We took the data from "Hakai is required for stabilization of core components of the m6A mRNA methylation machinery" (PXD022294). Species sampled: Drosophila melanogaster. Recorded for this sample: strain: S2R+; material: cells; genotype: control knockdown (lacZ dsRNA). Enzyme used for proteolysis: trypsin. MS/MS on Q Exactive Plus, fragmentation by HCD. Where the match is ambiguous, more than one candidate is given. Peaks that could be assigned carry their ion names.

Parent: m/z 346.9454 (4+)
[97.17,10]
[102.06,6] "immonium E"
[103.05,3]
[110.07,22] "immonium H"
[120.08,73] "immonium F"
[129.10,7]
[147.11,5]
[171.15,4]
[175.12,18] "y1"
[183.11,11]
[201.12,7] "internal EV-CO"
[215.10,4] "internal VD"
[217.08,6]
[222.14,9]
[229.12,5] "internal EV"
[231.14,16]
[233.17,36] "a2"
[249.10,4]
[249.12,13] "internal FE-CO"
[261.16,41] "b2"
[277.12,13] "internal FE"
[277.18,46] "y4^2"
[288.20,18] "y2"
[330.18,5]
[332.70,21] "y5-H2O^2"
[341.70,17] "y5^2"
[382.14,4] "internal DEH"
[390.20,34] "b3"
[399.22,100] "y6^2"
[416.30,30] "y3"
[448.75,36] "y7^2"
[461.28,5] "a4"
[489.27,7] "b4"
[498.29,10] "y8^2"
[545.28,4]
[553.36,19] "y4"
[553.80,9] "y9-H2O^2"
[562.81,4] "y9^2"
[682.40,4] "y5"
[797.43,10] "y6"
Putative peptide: LFEVVDEHKLR
Confidence: very high, 99%
Modified residues: none
Error: +1.0 ppm
Backbone bonds with an ion: 9 of 10
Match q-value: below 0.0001
Precursor neutral mass: 1383.752 Da